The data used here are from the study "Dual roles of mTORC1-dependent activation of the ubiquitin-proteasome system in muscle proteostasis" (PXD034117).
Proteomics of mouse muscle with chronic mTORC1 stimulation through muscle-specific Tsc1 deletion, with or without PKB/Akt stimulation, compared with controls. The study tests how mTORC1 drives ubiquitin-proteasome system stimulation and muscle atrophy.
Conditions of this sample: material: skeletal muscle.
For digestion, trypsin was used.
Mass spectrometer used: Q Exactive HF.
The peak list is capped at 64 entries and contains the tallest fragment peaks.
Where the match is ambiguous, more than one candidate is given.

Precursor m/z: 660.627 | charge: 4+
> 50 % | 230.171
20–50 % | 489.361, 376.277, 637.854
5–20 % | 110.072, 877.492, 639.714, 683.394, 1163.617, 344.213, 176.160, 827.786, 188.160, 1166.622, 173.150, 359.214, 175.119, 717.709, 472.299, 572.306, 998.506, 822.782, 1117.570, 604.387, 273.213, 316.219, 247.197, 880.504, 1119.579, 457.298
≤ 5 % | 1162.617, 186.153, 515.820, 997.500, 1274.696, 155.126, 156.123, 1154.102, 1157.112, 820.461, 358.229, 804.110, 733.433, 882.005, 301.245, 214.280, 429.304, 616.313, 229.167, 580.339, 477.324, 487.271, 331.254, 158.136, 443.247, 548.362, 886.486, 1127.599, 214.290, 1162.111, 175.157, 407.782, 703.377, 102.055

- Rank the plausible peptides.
  [TMT6plex]-NLK[TMT6plex]SEEDMK[TMT6plex]GSEDLK[TMT6plex]
P(correct): 0.99

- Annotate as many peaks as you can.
  102.055 → immonium E
230.171 → intact tag
316.219 → a1
344.213 → b1
376.277 → y1
407.782 → b3++
429.304 → a2
457.298 → b2
489.361 → y2
515.820 → b5++
580.339 → b6++
604.387 → y3
637.854 → b7++
683.394 → y8++
703.377 → b8++
717.709 → b13+++
733.433 → y4
820.461 → y5
877.492 → y6
882.005 → b9++
1274.696 → b7

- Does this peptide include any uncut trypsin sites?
  Missed after K3 and K9; count 2.

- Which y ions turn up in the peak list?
  y1, y2, y3, y4, y5, y6 and y8.